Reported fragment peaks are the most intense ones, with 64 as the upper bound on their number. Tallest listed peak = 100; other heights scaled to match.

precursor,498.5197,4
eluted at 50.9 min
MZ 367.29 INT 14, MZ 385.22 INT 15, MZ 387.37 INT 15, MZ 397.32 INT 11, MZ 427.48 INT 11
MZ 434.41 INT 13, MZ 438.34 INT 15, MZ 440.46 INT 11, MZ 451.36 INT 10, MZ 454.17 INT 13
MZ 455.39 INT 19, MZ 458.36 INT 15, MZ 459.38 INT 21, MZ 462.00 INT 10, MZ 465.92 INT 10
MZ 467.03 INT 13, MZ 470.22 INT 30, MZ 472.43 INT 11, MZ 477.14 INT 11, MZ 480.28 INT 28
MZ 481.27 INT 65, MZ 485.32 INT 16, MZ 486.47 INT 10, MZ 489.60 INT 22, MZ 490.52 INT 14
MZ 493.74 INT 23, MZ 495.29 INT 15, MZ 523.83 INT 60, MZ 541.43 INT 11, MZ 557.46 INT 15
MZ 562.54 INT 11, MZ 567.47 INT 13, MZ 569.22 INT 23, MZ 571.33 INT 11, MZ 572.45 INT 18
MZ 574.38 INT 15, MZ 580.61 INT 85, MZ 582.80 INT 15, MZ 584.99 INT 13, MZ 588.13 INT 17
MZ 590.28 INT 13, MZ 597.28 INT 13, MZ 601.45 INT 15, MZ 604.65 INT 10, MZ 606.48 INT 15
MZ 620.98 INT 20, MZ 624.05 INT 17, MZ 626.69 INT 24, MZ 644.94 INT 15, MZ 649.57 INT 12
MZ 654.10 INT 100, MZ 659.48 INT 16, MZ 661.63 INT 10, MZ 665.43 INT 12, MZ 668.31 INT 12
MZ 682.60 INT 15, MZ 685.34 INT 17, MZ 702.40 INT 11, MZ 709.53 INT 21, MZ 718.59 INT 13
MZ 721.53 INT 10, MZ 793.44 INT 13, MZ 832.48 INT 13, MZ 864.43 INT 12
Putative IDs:
- IKEDAQFLERTSDAVIR, firm
Mods: none
Bond coverage: 5 of 16
Protein: PH and SEC7 domain-containing protein 3 isoform X1 (PSD3, A0A6J0U8K8)
What each peak is:
- 654.10: y11(2+)
- 580.61: y10(2+)
- 523.83: y9(2+)
- 459.38: y8(2+)
- 685.34: b6
- 387.37: y3 or y10(3+)
- 458.36: y4
- 832.48: b7

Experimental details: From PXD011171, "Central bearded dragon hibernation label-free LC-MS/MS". Sample organism: Pogona vitticeps. Digestion: trypsin. These spectra were measured on Orbitrap Fusion Lumos. The fragment scans are low resolution (about ±0.5 m/z).